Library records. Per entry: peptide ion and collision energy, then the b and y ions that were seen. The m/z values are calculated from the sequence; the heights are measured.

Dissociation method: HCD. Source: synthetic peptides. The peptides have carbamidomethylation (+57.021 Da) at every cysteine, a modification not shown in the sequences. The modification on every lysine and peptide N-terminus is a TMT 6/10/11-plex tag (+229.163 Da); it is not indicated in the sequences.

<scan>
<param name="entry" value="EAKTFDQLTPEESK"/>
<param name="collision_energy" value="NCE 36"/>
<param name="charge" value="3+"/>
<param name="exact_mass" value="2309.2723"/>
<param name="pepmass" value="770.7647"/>
<mz>1492.841 1391.793 1278.709 1275.663 1160.636 1150.651 1035.624 1032.578 976.541 924.493 919.493 859.972 818.446 795.451 787.508 746.924 721.393 696.400 639.858 592.350 575.829 518.316 463.308 460.250 444.781 430.250 409.727 394.258 376.276 359.213</mz>
<y>1 2 2 1 5 5 1 4 2 1 13 1 63 2 1 27 21 36 51 26 100 5 17 3 3 2 14 1 7 5</y>
<assignment>"b9" "b8" "b7" "y9" "y8" "b6" "b5" "y7" "y13 2+" "b12 2+" "y6" "b11 2+" "y5" "b10 2+" "b3" "b9 2+" "y4" "b8 2+" "b7 2+" "y3" "b6 2+" "b5 2+" "y2" "y6 2+" "b4 2+" "b2" "y5 2+" "b3 2+" "y1" "b1"</assignment>
</scan>

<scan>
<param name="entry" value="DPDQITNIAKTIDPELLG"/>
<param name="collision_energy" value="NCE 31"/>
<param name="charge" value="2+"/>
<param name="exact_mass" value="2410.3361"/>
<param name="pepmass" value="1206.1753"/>
<mz>1285.756 1214.719 1168.659 1126.594 1112.117 1055.575 1013.510 942.528 899.467 885.014 828.472 798.419 777.948 685.335 557.277 528.303 345.197</mz>
<y>2 1 8 3 8 8 2 100 1 6 6 3 5 3 12 3 15</y>
<assignment>"y10" "y9" "b17 2+" "b8" "b16 2+" "b15 2+" "b7" "b13 2+" "b6" "b12 2+" "b11 2+" "b5" "b10 2+" "b4" "b3" "y5" "b1"</assignment>
</scan>

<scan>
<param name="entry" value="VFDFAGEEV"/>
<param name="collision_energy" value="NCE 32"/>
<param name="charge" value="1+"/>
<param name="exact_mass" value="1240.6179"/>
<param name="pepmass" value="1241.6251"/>
<mz>1124.546 995.504 866.461 809.440 738.402 591.334 476.307 329.239</mz>
<y>18 23 17 29 39 100 17 31</y>
<assignment>"b8" "b7" "b6" "b5" "b4" "b3" "b2" "b1"</assignment>
</scan>

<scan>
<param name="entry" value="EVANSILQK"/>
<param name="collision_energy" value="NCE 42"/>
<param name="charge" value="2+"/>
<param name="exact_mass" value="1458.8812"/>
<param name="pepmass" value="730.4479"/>
<mz>1101.683 1084.620 1002.615 956.561 931.577 843.477 817.534 730.393 643.361 617.418 529.318 504.334 458.281 376.276 359.213</mz>
<y>3 2 4 7 4 13 5 32 26 24 23 26 40 42 100</y>
<assignment>"y8" "b8" "y7" "b7" "y6" "b6" "y5" "b5" "b4" "y3" "b3" "y2" "b2" "y1" "b1"</assignment>
</scan>

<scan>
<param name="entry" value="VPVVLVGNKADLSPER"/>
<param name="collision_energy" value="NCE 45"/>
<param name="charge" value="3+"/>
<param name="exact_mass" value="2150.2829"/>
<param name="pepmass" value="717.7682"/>
<mz>1626.938 1527.869 1414.785 1315.717 1258.695 1144.652 912.033 863.507 836.581 813.972 787.394 775.987 764.438 737.512 716.357 707.896 658.362 629.851 624.428 601.330 572.830 525.360 488.246 426.291 401.214 329.239 304.162 175.119</mz>
<y>3 6 8 15 5 3 5 2 2 4 8 4 5 11 11 5 10 1 26 92 2 28 14 8 22 100 2 64</y>
<assignment>"y13" "y12" "y11" "y10" "y9" "y8" "y15 2+" "y14 2+" "b6" "y13 2+" "y7" "b11 2+" "y12 2+" "b5" "y6" "y11 2+" "y10 2+" "y9 2+" "b4" "y5" "y8 2+" "b3" "y4" "b2" "y3" "b1" "y2" "y1"</assignment>
</scan>

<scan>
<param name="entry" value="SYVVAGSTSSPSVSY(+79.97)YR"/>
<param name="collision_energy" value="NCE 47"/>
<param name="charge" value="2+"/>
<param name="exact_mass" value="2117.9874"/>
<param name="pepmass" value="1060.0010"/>
<mz>951.397 893.493 806.461 767.312 749.440 678.402 668.244 581.212 579.334 480.266 338.182 317.202 175.119</mz>
<y>5 3 7 2 9 26 6 3 57 89 8 100 31</y>
<assignment>"y7" "b7" "b6" "y5" "b5" "b4" "y4" "y3" "b3" "b2" "y2" "b1" "y1"</assignment>
</scan>